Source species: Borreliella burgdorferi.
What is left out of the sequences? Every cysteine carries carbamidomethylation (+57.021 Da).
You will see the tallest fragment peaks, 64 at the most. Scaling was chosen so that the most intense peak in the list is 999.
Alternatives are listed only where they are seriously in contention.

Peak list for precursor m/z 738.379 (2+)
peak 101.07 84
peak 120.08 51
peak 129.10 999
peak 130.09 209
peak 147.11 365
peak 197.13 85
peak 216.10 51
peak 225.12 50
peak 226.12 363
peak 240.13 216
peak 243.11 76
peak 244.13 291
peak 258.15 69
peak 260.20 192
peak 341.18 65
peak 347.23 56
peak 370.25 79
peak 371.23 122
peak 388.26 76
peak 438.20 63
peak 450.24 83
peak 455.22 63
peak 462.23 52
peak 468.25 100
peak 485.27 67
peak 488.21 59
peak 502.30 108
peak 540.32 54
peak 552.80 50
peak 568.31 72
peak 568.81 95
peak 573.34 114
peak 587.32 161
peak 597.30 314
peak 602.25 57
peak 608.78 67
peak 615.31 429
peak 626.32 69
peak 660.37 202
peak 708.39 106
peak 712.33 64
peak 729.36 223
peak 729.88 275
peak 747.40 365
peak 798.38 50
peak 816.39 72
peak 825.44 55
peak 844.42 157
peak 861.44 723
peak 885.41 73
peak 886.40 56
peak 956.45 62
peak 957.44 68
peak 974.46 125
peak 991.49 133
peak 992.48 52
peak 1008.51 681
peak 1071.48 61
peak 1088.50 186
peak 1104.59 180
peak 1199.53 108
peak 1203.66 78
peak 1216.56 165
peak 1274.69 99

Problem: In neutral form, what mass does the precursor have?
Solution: 1474.743 Da, where the mass equals 2 times (m/z − 1.00728).

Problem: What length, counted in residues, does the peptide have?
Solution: A total of 13 residues.

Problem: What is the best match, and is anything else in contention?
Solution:
1. [-18.0106]-ELDKFNSSANQLK, almost certain, 99%

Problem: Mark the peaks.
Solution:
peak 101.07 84 immonium Q
peak 120.08 51 immonium F
peak 129.10 999 y1-H2O+
peak 130.09 209 y1-NH3+
peak 147.11 365 y1+
peak 197.13 85 a2+
peak 216.10 51 unassigned
peak 225.12 50 b2+
peak 226.12 363 unassigned
peak 240.13 216 unassigned
peak 243.11 76 internal NQ
peak 244.13 291 internal DK
peak 258.15 69 unassigned
peak 260.20 192 y2+
peak 341.18 65 unassigned
peak 347.23 56 unassigned
peak 370.25 79 y3-H2O+
peak 371.23 122 y3-NH3+
peak 388.26 76 y3+
peak 438.20 63 unassigned
peak 450.24 83 b4-H2O+
peak 455.22 63 unassigned
peak 462.23 52 unassigned
peak 468.25 100 b4+
peak 485.27 67 y4-NH3+
peak 488.21 59 unassigned
peak 502.30 108 y4+
peak 540.32 54 unassigned
peak 552.80 50 unassigned
peak 568.31 72 unassigned
peak 568.81 95 y10++
peak 573.34 114 y5+
peak 587.32 161 a5+
peak 597.30 314 b5-H2O+
peak 602.25 57 unassigned
peak 608.78 67 b11++
peak 615.31 429 b5+
peak 626.32 69 y11++
peak 660.37 202 y6+
peak 708.39 106 unassigned
peak 712.33 64 b6-NH3+
peak 729.36 223 b6+
peak 729.88 275 unassigned
peak 747.40 365 y7+
peak 798.38 50 b7-H2O+
peak 816.39 72 b7+
peak 825.44 55 unassigned
peak 844.42 157 y8-NH3+
peak 861.44 723 y8+
peak 885.41 73 b8-H2O+
peak 886.40 56 b8-NH3+
peak 956.45 62 b9-H2O+
peak 957.44 68 b9-NH3+
peak 974.46 125 b9+
peak 991.49 133 y9-NH3+
peak 992.48 52 y9-NH3+ isotope
peak 1008.51 681 y9+
peak 1071.48 61 b10-NH3+
peak 1088.50 186 b10+
peak 1104.59 180 unassigned
peak 1199.53 108 b11-NH3+
peak 1203.66 78 unassigned
peak 1216.56 165 b11+
peak 1274.69 99 unassigned